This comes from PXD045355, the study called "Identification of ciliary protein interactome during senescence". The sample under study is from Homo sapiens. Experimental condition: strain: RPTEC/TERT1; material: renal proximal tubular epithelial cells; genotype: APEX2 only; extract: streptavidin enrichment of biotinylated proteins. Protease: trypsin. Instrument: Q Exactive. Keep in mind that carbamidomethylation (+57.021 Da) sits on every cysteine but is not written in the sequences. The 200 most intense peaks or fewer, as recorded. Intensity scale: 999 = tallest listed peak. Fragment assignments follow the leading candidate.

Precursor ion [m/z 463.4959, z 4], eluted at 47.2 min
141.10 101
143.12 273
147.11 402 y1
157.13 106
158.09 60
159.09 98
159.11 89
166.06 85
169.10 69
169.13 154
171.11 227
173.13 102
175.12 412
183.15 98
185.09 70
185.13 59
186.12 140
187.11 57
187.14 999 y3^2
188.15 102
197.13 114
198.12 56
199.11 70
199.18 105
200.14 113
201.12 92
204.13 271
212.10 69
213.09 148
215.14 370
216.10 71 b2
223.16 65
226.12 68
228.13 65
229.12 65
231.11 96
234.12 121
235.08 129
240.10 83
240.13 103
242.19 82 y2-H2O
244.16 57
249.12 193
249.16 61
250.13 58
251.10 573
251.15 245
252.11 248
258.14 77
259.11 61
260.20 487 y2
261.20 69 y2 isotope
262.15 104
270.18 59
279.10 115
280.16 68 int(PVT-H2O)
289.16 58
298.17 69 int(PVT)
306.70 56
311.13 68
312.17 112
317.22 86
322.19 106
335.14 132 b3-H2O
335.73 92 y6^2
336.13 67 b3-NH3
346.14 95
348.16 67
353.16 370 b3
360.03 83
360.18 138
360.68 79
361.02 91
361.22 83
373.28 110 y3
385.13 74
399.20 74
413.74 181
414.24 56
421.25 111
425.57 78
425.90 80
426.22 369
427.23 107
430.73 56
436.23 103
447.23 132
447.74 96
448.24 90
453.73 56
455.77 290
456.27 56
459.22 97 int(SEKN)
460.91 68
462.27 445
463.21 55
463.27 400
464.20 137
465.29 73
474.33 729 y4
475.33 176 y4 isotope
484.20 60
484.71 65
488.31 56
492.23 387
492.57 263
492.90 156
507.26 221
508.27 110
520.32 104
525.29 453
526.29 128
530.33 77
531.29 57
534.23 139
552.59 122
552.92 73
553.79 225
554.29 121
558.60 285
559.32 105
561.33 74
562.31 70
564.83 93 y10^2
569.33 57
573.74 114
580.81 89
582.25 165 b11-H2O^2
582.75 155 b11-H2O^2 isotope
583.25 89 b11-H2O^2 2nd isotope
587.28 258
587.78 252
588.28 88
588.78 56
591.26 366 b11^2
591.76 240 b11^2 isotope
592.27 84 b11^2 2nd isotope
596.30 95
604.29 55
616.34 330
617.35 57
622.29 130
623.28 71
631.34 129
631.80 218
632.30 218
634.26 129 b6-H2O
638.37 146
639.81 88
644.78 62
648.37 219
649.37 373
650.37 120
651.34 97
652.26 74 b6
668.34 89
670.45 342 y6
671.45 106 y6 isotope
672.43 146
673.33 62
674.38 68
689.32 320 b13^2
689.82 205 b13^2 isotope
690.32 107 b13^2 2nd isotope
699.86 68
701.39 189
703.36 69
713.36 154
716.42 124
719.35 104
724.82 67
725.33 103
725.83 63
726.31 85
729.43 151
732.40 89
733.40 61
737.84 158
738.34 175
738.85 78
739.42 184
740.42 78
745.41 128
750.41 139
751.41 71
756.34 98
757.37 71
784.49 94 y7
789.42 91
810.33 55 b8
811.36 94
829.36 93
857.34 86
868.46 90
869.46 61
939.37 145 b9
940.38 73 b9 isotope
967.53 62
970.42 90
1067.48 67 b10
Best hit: TNHPDSASEKNPVTLLK
Posterior probability: 0.99
Modifications: none
Elemental formula: C79H131N23O28
Calculated mass: 1849.9534 Da
Share of listed intensity explained: 25%
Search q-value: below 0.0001
Protein match: Spindle and kinetochore-associated protein 2 (SKA2, Q8WVK7)
Location: 32-48
Species: Homo sapiens
Residues the ladder does not order: T1-N2, P4-S6, P12-V13